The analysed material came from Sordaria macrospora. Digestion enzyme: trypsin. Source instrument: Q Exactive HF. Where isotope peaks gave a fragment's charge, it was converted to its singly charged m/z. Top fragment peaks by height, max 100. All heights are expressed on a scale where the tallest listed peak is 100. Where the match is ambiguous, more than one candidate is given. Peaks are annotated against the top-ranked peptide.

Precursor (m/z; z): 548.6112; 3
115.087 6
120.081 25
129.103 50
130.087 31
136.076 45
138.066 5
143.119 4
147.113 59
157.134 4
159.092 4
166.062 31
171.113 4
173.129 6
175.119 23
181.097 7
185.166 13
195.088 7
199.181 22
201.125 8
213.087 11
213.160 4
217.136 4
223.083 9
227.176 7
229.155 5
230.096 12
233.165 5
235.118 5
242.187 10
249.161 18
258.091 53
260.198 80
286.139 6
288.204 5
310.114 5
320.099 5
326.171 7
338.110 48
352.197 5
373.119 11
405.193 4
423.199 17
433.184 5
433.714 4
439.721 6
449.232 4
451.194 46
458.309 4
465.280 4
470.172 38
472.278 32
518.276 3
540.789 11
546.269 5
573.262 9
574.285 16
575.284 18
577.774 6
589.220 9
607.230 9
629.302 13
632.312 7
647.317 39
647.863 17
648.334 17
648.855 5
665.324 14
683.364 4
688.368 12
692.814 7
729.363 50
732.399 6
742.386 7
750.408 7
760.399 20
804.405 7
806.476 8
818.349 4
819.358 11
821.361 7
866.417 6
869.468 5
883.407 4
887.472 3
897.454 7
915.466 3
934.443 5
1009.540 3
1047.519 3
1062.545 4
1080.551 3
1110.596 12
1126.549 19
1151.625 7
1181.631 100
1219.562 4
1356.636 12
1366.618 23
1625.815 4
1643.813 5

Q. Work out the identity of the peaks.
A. 147.113 (y1 +K); 260.198 (y2 +I); 472.278 (y4 +PD); 632.312 (y5 +C(cam)); 729.363 (y6 +P); 866.417 (y7 +H); 433.714 (y7(2+)); 1080.551 (y9 +TI); 166.062 (b1 +(fo)-H); 223.083 (b2 +G); 338.110 (b3 +D); 451.194 (b4 +I); 665.324 (b6 +IT); 915.466 (b8 +IH); 692.814 (b12(2+)); 129.103 (y1-H2O); 130.087 (y1-NH3); 242.187 (y2-H2O); 1062.545 (y9-H2O); 320.099 (b3-H2O); 433.184 (b4-H2O); 546.269 (b5-H2O); 647.317 (b6-H2O); 760.399 (b7-H2O); 897.454 (b8-H2O); 449.232 (b8-H2O(2+)); 577.774 (b10-H2O(2+)); 1366.618 (b12-H2O); 138.066 (a1); 195.088 (a2); 310.114 (a3); 423.199 (a4); 887.472 (a8); 199.181 (II-CO internal); 213.087 (PD internal); 227.176 (II internal); 230.096 (PC(cam)-CO internal); 235.118 (HP internal); 258.091 (PC(cam) internal); 286.139 (GDI internal); 326.171 (PDI internal); 352.197 (TIH internal); 373.119 (C(cam)PD internal); 465.280 (ITIH internal); 470.172 (PC(cam)PD internal)

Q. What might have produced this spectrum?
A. (fo)-HGDIITIHPC(cam)PDIK, probability 90%

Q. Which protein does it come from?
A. CDC48 protein (SMACR_00109, A0A8S8ZNS3), residues 116 to 129.

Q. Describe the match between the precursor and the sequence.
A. Theoretical m/z 548.6119; mass error -1.2 ppm.